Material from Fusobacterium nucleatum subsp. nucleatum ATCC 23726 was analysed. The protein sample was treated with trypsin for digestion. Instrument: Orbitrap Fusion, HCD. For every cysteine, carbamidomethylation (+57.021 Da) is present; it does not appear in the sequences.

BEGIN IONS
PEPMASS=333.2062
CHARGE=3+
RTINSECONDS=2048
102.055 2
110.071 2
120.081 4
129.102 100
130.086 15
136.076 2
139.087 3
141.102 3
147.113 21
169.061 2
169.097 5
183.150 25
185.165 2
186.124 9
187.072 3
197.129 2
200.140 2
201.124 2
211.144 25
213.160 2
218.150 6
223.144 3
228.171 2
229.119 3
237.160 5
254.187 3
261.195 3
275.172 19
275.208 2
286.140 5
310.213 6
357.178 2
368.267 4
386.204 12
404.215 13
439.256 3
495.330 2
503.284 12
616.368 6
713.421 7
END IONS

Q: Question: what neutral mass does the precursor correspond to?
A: 996.597 Da = 3 × (m/z − 1.00728).

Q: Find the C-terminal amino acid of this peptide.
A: Lysine, i.e. K.

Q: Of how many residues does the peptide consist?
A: 10 residues long.

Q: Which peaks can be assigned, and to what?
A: y1 = 147.113 | y2 = 218.150 | y3 = 275.172 | y4 = 404.215 | y5 = 503.284 | y6 = 616.368 | y7 = 713.421 | b5 = 495.330 | y1-NH3 = 130.086 | y2-H2O = 200.140 | y2-NH3 = 201.124 | y4-H2O = 386.204 | b2-H2O = 139.087 | a2 = 129.102 | int(EG-H2O) = 169.061 | int(PL-CO) = 183.150 | int(LV-CO) = 185.165 | int(GK) = 186.124 | int(EG) = 187.072 | int(PL) = 211.144 | int(LV) = 213.160 | int(VE) = 229.119 | int(VEG) = 286.140 | int(PLV) = 310.213 | int(VEGA) = 357.178 | int(PLVE) = 439.256 | E immonium = 102.055

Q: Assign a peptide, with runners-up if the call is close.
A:
1) VGKPLVEGAK [0.99]

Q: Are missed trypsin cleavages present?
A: None present.